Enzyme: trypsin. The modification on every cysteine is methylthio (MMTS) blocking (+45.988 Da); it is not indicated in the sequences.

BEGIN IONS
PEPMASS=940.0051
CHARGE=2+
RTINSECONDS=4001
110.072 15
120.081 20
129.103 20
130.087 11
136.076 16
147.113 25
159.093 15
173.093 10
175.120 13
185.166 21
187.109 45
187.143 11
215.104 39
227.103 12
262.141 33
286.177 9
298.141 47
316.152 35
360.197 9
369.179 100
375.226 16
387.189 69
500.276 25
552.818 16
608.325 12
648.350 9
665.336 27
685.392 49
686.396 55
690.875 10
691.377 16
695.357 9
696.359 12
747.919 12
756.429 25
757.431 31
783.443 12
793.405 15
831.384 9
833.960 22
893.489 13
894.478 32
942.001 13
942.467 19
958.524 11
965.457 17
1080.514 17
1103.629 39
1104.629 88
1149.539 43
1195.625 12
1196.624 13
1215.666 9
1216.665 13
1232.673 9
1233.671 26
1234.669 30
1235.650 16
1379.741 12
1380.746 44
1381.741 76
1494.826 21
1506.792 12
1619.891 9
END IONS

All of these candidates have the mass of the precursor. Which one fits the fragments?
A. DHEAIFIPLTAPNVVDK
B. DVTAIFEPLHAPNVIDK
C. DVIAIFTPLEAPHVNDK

Best fit: B

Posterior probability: 0.99
Interpreted peaks: 110.072 immonium H; 120.081 immonium F; 129.103 y1-H2O; 130.087 y1-NH3; 147.113 y1; 173.093 internal TA; 187.109 a2; 215.104 b2; 227.103 internal EP; 262.141 y2; 286.177 internal TAI; 298.141 b3-H2O; 316.152 b3; 369.179 b4-H2O; 375.226 y3; 387.189 b4; 500.276 b5; 608.325 y11-NH3²⁺; 685.392 y6; 756.429 y7; 893.489 y8; 1103.629 y10; 1232.673 y11; 1379.741 y12